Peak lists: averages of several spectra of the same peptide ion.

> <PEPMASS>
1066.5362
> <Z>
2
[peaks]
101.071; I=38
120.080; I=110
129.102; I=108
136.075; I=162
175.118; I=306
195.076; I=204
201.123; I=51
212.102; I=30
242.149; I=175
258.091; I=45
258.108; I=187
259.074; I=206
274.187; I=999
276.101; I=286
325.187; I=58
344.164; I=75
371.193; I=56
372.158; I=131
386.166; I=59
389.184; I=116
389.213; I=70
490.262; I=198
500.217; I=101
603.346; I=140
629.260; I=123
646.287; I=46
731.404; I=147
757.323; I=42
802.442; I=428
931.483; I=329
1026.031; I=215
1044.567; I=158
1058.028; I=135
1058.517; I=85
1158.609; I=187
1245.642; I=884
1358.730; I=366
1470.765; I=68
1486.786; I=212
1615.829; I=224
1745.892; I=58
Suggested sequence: QM[+15.9949]IQEQISNLEAQITDVR, probability 99%
Formula: C88H150N26O33S; Intensity explained: 87%; Cleavages seen: 16 of 17; Protein match: Keratin, type I cytoskeletal 9 (KRT9, P35527); Position in protein: 410-427; Stretches of unproven order: Q1-M2
Peak assignments: 175.118 y_1, 274.187 y_2, 389.213 y_3, 490.262 y_4, 603.346 y_5, 731.404 y_6, 802.442 y_7, 931.483 y_8, 1044.567 y_9, 1158.609 y_10, 1245.642 y_11, 1358.730 y_12, 1486.786 y_13, 1615.829 y_14, 276.101 b_2, 389.184 b_3, 646.287 b_5, 212.102 b_2-CH4SO, 258.091 b_2-H2O, 259.074 b_2-NH3, 325.187 b_3-CH4SO, 372.158 b_3-NH3, 500.217 b_4-NH3, 629.260 b_5-NH3, 757.323 b_6-NH3, 101.071 a_1, 1058.028 precursor-NH3(2+), 201.123 int(IS), 242.149 int(IQ), 258.108 int(QE), 371.193 int(IQE), 386.166 int(QEQ), 1058.517 precursor-NH3(2+) 13C

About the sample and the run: In terms of species, the sample is from Homo sapiens. Fragmentation mode: HCD.